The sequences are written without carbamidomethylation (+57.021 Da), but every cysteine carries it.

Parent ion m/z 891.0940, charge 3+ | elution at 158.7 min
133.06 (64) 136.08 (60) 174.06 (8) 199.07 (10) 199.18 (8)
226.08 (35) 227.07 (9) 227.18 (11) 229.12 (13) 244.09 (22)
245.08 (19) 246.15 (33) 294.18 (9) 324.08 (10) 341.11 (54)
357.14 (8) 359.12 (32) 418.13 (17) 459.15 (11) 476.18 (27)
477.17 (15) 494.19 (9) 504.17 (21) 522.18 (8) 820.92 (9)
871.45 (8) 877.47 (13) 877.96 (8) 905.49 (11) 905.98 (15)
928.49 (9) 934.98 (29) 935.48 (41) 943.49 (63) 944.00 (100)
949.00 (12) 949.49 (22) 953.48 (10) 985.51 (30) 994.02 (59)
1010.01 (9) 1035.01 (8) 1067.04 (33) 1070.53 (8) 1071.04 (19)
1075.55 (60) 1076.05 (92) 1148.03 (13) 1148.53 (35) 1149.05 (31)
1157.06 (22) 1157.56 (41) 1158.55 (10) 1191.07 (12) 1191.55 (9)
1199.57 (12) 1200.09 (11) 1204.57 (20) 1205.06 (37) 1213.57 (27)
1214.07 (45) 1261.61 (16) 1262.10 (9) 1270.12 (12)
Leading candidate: ENDYYTPTGEFRVDREGSPVLLN
Estimated probability: 0.90
Calculated monoisotopic mass: 2670.2562 Da
Mass error: +1.5 ppm
Share of listed intensity explained: 70%
Bonds covered: 7 of 22
Protein's organism: Homo sapiens
Observed mass: 2670.260 Da
Order taken from the database: E1-N2, P7-L21
Peaks accounted for:
m/z 944.00: y17^2+ isotope
m/z 1076.05: y19^2+ isotope
m/z 133.06: y1
m/z 943.49: y17^2+
m/z 136.08: immonium Y
m/z 1075.55: y19^2+
m/z 994.02: y18^2+
m/z 341.11: b3-H2O
m/z 1214.07: b21^2+ isotope
m/z 935.48: y17-NH3^2+ isotope
m/z 1205.06: b21-NH3^2+
m/z 226.08: b2-H2O
m/z 1148.53: b20-H2O^2+ isotope
m/z 1067.04: y19-NH3^2+
m/z 246.15: y2
m/z 359.12: b3
m/z 985.51: y18-NH3^2+
m/z 934.98: y17-NH3^2+
m/z 1213.57: b21^2+
m/z 244.09: b2
m/z 504.17: b4-H2O
m/z 1204.57: b21-H2O^2+
m/z 1148.03: b20-H2O^2+
m/z 229.12: y2-NH3
m/z 1270.12: b22^2+
m/z 227.18: int(LL)
m/z 494.19: a4
m/z 227.07: b2-NH3
m/z 199.18: int(LL-CO)
m/z 522.18: b4

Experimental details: Organism of origin: Homo sapiens. Experimental condition: material: colorectal tissue, microdissected cells (FFPE); clinical group: adenoma. Tandem mass spectra were obtained by HCD.